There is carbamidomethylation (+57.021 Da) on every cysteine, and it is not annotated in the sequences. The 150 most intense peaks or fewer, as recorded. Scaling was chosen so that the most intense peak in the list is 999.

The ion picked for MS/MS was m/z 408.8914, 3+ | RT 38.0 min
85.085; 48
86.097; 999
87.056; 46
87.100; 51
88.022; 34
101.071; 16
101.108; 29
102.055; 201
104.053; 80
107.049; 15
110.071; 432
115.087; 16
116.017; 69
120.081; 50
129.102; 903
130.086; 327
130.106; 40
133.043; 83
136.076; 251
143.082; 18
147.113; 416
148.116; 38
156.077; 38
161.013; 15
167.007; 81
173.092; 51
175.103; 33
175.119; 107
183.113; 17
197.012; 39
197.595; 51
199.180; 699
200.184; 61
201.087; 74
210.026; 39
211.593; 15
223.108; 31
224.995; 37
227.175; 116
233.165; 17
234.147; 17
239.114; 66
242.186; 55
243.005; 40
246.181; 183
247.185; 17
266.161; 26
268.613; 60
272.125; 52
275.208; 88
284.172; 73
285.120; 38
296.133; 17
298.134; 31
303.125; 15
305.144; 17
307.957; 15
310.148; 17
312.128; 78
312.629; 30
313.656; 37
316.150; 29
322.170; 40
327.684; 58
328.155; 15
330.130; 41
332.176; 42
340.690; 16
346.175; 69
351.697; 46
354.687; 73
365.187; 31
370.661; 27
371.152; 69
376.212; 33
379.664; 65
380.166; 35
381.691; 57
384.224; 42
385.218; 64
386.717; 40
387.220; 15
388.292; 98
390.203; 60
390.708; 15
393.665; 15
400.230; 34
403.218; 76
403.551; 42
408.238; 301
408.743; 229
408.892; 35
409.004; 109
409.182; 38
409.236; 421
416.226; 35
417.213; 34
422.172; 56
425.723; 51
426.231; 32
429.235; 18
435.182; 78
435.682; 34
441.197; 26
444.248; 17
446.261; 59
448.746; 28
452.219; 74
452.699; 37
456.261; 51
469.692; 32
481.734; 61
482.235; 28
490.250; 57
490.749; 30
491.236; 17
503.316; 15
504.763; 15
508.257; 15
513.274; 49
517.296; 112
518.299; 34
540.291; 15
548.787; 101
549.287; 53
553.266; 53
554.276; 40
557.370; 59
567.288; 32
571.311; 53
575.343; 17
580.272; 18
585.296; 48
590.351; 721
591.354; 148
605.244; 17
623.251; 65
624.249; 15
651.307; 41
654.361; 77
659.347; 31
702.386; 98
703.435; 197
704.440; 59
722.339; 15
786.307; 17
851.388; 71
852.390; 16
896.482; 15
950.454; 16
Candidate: KAEELHAAEVK
Confidence: 0.99
Other candidates: none
Elemental formula: C53H89N15O18 | Backbone bonds with an ion: 10 of 10 | Order not shown by the fragments: none
Peak assignments: 147.11 [y1 +K]; 246.18 [y2 +V]; 446.26 [y4 +AE]; 517.30 [y5 +A]; 654.36 [y6 +H]; 327.68 [y6++]; 384.22 [y7++ +L]; 896.48 [y8 +E]; 448.75 [y8++]; 513.27 [y9++ +E]; 548.79 [y10++ +A]; 571.31 [b5]; 354.69 [b6++ +H]; 390.20 [b7++ +A]; 425.72 [b8++ +A]; 490.25 [b9++ +E]; 129.10 [y1-H2O]; 130.09 [y1-NH3]; 429.24 [y4-NH3]; 504.76 [y9-NH3++]; 183.11 [b2-NH3]; 441.20 [b4-NH3]; 346.18 [b6-NH3++]; 381.69 [b7-NH3++]; 417.21 [b8-NH3++]; 481.73 [b9-NH3++]; 101.11 [a1]; 403.22 [p-NH3+++]; 408.89 [p+++]; 272.13 [internal AAE]; 330.13 [internal AEE]; 409.18 [internal HAAE]; 86.10 [imm L/I]; 102.06 [imm E]; 110.07 [imm H]; 87.10 [imm L/I isotope]; 130.11 [y1-H2O isotope]; 148.12 [y1 isotope]; 247.19 [y2 isotope]; 390.71 [b7++ isotope]; 403.55 [p-NH3+++ isotope]; 482.24 [b9-NH3++ isotope]; 490.75 [b9++ isotope]; 518.30 [y5 isotope]; 549.29 [y10++ isotope]

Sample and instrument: The biological material was derived from Drosophila melanogaster. Sample conditions: material: whole larvae lysate; extract: anti-Myc immunoprecipitation. The digest was prepared with trypsin. Instrument of acquisition: Q Exactive.